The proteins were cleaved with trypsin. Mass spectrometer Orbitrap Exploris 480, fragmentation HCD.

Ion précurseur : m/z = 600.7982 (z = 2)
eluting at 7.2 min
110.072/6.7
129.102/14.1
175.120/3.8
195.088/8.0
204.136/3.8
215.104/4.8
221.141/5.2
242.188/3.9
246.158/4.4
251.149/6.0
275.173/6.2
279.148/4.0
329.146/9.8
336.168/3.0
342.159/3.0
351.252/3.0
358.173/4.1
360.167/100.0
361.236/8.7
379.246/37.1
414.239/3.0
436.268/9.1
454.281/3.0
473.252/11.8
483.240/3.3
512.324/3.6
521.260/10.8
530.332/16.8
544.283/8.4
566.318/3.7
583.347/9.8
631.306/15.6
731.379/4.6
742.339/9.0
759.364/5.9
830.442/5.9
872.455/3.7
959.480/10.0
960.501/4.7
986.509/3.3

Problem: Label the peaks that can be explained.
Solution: y1-H2O+ = 129.10, y2+ = 204.14, b2+ = 215.10, y3+ = 275.17, b3+ = 329.15, y6+ = 544.28, y7+ = 631.31, y8-NH3+ = 742.34, y8+ = 759.36, y9+ = 872.46, y10+ = 986.51

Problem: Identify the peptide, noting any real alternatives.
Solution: VDNLQSGPDAGK (confident, 99%)

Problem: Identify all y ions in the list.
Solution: y2, y3, y6, y7, y8, y9 and y10.

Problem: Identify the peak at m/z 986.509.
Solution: You are looking at y10+ at m/z 986.509, which corresponds to the last 10 residues (NLQSGPDAGK), charge 1+.